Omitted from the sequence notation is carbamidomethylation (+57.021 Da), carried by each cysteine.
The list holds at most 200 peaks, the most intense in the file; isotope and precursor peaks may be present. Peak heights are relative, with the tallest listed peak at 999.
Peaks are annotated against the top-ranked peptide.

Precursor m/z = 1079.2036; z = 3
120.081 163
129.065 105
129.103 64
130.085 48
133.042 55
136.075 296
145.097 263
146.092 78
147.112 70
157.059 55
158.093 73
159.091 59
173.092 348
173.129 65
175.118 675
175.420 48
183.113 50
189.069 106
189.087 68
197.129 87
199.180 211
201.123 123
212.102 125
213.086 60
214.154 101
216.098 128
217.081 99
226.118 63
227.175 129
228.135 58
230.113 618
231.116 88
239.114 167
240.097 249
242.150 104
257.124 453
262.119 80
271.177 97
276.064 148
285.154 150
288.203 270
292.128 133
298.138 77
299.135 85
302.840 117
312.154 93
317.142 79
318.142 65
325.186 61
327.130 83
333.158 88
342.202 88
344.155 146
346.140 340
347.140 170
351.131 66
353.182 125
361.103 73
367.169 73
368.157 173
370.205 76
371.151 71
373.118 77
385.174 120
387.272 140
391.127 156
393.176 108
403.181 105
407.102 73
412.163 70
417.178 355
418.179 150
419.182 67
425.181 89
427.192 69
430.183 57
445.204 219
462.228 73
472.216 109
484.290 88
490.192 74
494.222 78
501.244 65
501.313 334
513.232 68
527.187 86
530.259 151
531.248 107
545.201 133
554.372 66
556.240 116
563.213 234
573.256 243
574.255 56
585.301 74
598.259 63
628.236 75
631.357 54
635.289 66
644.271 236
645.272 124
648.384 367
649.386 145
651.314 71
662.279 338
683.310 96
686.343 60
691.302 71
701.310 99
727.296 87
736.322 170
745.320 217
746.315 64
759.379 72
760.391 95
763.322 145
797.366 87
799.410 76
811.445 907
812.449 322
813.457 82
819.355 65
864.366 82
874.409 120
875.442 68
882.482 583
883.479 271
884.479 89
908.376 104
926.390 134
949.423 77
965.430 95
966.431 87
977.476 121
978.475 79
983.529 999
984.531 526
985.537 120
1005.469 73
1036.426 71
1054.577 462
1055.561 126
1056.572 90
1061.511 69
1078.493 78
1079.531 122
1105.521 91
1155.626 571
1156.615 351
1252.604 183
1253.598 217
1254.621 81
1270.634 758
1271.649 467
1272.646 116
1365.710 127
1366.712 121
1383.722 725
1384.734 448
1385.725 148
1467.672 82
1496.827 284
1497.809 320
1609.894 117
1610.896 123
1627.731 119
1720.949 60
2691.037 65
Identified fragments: 120.08 (imm(F)), 129.07 (internal AG), 136.08 (imm(Y)), 145.10 (a(2)+), 158.09 (y(1)-NH3+), 173.09 (b(2)+), 173.13 (internal VT-CO), 175.12 (y(1)+), 183.11 (internal VT-H2O), 189.07 (internal GM), 189.09 (internal TS), 199.18 (internal LI-CO), 201.12 (internal VT), 212.10 (b(3)-H2O+), 214.15 (internal QL-CO), 216.10 (internal SQ), 217.08 (internal DT), 227.18 (internal LI), 230.11 (b(3)+), 231.12 (b(3)+ 13C), 242.15 (internal QL), 257.12 (internal QQ), 262.12 (internal FN), 271.18 (y(2)-NH3+), 288.20 (y(2)+), 292.13 (internal YQ), 299.14 (internal QTS-H2O), 317.14 (internal QTS), 342.20 (internal ILD), 344.16 (internal SQQ), 347.14 (internal AGMS), 370.21 (internal QQL), 387.27 (y(3)+), 391.13 (internal GMSD), 393.18 (internal TYQ), 403.18 (internal SDVT), 425.18 (internal YFN), 445.20 (internal QTSQ), 472.22 (internal SQQQ), 484.29 (y(4)-NH3+), 494.22 (internal TYQT), 501.31 (y(4)+), 545.20 (b(6)-H2O+), 563.21 (b(6)+), 631.36 (y(5)-NH3+), 644.27 (b(7)-H2O+), 645.27 (b(7)-H2O+ 13C), 648.38 (y(5)+), 649.39 (y(5)+ 13C), 662.28 (b(7)+), 745.32 (b(8)-H2O+), 763.32 (b(8)+), 811.45 (y(6)+), 812.45 (y(6)+ 13C), 813.46 (y(6)+ 13C2), 882.48 (y(7)+), 883.48 (y(7)+ 13C), 884.48 (y(7)+ 13C2), 908.38 (b(9)-H2O+), 926.39 (b(9)+), 983.53 (y(8)+), 984.53 (y(8)+ 13C), 985.54 (y(8)+ 13C2), 1036.43 (b(10)-H2O+), 1054.58 (y(9)+), 1155.63 (y(10)+), 1253.60 (y(11)-NH3+), 1270.63 (y(11)+), 1365.71 (y(12)-H2O+), 1366.71 (y(12)-H2O+ 13C), 1383.72 (y(12)+), 1384.73 (y(12)+ 13C), 1385.73 (y(12)+ 13C2), 1496.83 (y(13)+), 1609.89 (y(14)+), 1610.90 (y(14)+ 13C)
Call: TAGMSDVTYQTSQQQLILDTATAYFNVLR, firm
Modified residues: none
Elemental formula: C141H223N37O48S
Calculated monoisotopic mass: 3234.5867 Da
Precursor error: +0.7 ppm
Share of listed intensity explained: 64%
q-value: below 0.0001
Species: Proteus mirabilis
Neutral mass: 3234.589 Da

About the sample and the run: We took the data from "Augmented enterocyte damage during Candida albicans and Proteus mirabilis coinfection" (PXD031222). The study's record names Candida albicans and Proteus mirabilis HI4320. Conditions of this sample: strain: HI4320; medium: KBM cell culture medium; treatment: none (unconditioned medium); time: 5 h. The proteins had been digested by trypsin. What were the spectra measured on? Q Exactive HF.